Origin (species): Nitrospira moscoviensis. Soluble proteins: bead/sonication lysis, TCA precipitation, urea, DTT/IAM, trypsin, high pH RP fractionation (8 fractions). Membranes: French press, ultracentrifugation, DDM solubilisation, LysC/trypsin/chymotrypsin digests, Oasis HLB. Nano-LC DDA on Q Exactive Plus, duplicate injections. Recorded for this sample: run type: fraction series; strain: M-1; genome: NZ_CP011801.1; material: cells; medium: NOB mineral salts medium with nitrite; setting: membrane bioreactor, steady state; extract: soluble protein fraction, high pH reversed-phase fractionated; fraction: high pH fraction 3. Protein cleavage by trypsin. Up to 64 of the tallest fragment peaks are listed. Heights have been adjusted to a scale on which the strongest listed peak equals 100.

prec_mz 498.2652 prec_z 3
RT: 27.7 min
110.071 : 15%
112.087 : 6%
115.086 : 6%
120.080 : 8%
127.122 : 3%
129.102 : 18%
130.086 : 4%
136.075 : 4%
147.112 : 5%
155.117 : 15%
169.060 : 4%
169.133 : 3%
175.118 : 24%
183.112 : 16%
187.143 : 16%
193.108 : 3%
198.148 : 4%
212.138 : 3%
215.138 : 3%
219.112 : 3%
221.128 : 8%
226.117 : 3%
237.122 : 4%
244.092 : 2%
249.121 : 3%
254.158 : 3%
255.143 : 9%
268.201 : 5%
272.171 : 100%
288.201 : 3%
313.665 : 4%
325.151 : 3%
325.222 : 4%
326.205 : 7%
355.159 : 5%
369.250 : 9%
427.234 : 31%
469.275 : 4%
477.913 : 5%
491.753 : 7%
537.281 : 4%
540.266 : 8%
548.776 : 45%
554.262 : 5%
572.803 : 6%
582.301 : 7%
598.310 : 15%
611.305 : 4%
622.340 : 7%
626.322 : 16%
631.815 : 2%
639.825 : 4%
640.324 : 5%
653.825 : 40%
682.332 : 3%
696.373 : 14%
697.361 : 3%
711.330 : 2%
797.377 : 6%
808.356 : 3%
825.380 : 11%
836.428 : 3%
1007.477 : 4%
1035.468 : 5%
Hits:
- TLT(-h2o)VNEARPQEPR: probable, 90%
Modified residues: dehydration on T3; Calculated mass: 1491.7794 Da; Mass error: -3.8 ppm; Share of listed intensity explained: 59%; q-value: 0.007; Order not shown by the fragments: A7-R8, P9-E11
Peak assignments:
175.118: y1
272.171: y2
626.322: y5
313.665: y5²⁺
427.234: y7²⁺
491.753: y8²⁺
548.776: y9²⁺
598.310: y10²⁺
639.825: y11²⁺
696.373: y12²⁺
215.138: b2
640.324: b6
254.158: y2-H2O
255.143: y2-NH3
836.428: y7-NH3
540.266: y9-NH3²⁺
187.143: a2
155.117: T(-h2o)V-CO internal
183.112: T(-h2o)V internal
226.117: PQ internal
244.092: NE internal
355.159: PQE internal
112.087: Imm-R-NH3